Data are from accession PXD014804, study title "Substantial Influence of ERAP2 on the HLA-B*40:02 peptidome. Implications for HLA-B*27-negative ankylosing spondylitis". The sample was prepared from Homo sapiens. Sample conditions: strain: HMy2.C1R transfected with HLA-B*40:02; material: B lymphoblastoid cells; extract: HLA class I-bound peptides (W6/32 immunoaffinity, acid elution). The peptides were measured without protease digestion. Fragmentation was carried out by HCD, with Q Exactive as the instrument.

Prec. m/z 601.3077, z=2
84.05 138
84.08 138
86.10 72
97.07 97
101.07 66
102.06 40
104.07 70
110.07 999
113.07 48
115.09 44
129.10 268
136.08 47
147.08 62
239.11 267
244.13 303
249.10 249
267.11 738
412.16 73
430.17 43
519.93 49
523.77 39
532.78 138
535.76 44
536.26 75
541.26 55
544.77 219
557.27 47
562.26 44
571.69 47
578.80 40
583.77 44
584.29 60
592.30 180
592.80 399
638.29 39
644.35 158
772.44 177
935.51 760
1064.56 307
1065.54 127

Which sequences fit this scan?
HEYKNRNQL
Match confidence: very strong, 99%

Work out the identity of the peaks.
644.35 (y5+), 772.44 (y6+ +K), 935.51 (y7+ +Y), 1064.56 (y8+ +E), 532.78 (y8++), 267.11 (b2+ +HE), 430.17 (b3+ +Y), 535.76 (b8++), 523.77 (y8-H2O++), 249.10 (b2-H2O+), 412.16 (b3-H2O+), 239.11 (a2+), 592.30 (precursor-H2O++), 592.80 (precursor-NH3++), 84.05 (imm(E-H2O)), 84.08 (imm(K-NH3)), 86.10 (imm(L/I)), 101.07 (imm(Q)), 102.06 (imm(E)), 110.07 (imm(H)), 136.08 (imm(Y))

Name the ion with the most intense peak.
The ion at m/z 110.07 is imm(H), corresponding to the immonium ion of histidine.

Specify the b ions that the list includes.
b2, b3 and b8.

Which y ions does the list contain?
y5, y6, y7 and y8.